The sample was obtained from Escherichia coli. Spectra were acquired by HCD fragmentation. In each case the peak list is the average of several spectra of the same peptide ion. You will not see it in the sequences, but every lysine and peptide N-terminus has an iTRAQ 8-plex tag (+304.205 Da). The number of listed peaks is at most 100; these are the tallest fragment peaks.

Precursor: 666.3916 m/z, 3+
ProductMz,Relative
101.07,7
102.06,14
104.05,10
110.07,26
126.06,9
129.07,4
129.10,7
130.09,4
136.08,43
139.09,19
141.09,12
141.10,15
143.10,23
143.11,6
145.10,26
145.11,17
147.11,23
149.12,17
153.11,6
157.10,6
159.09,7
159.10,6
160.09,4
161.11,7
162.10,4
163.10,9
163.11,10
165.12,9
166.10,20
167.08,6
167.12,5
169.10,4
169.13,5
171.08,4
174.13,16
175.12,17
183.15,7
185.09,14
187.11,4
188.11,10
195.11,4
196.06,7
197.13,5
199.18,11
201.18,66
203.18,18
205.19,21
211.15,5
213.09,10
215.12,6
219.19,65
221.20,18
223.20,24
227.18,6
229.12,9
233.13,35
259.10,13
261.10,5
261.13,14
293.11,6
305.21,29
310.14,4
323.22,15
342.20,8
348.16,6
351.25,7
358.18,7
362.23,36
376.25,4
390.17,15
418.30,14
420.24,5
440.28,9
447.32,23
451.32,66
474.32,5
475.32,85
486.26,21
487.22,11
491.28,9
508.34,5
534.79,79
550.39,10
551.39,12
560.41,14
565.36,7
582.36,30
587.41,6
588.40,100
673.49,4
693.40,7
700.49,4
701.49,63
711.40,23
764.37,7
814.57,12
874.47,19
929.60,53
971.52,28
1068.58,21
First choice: GLILIDPPYEMK
Conf.: high, 99%
Chemical formula: C79[13C]14H153N19[15N]2O24S | Monoisotopic mass: 1996.1528 Da | Matched intensity: 55% | Cleavages seen: 11 of 11 | Organism: Escherichia coli
Marked peaks:
- 102.06: imm. E
- 104.05: imm. M
- 136.08: imm. Y
- 167.12: internal PP-CO
- 185.09: internal DP-CO
- 195.11: internal PP
- 199.18: internal LI-CO
- 213.09: internal DP
- 227.18: internal LI
- 229.12: internal ID
- 233.13: internal PY-CO
- 261.13: internal PY
- 293.11: internal YE
- 305.21: intact tag
- 310.14: internal DPP
- 342.20: internal LID
- 358.18: internal PPY
- 362.23: b1+
- 390.17: internal PYE
- 447.32: a2+
- 451.32: y1+
- 475.32: b2+
- 486.26: y5++
- 487.22: internal PPYE
- 534.79: y6++
- 560.41: a3+
- 582.36: y2+
- 588.40: b3+
- 673.49: a4+
- 693.40: y3-H2O+
- 701.49: b4+
- 711.40: y3+
- 814.57: b5+
- 874.47: y4+
- 929.60: b6+
- 971.52: y5+
- 1068.58: y6+